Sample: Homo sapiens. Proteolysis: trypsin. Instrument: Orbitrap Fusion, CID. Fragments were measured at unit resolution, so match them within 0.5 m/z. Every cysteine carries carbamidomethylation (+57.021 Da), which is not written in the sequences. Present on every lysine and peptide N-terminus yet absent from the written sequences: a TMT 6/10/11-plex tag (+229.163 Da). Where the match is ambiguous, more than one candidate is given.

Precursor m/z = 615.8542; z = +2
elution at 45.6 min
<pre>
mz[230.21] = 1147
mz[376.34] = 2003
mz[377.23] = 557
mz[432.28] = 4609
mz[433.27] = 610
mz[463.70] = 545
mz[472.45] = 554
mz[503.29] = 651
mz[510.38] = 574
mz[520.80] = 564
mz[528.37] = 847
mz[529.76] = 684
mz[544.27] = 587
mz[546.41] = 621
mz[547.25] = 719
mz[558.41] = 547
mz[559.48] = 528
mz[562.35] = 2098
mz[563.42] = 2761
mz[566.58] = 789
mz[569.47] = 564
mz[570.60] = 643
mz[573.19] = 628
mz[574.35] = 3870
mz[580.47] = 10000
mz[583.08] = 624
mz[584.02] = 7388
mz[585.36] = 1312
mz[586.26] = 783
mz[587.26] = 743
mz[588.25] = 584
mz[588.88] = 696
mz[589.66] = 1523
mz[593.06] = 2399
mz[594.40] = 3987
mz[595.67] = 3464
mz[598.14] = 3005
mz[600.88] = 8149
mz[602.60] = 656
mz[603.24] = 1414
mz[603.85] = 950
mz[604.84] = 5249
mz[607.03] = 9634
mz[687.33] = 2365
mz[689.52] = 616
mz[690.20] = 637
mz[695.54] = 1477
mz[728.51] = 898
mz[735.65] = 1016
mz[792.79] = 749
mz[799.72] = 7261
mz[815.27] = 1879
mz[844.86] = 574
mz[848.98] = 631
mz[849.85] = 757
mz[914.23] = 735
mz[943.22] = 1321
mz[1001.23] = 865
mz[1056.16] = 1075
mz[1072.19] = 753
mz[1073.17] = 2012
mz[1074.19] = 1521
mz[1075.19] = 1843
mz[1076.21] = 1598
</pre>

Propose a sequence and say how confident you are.
SDAALQQLR, firm

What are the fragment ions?
432.28 b2, 433.27 b2+i, 503.29 b3, 544.27 y4, 574.35 b4, 607.03 precursor-18^2, 687.33 b5, 728.51 y6, 799.72 y7, 815.27 b6

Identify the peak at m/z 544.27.
The peak at m/z 544.27 is assigned to y4, which represents the last 4 residues (QQLR), charge 1+.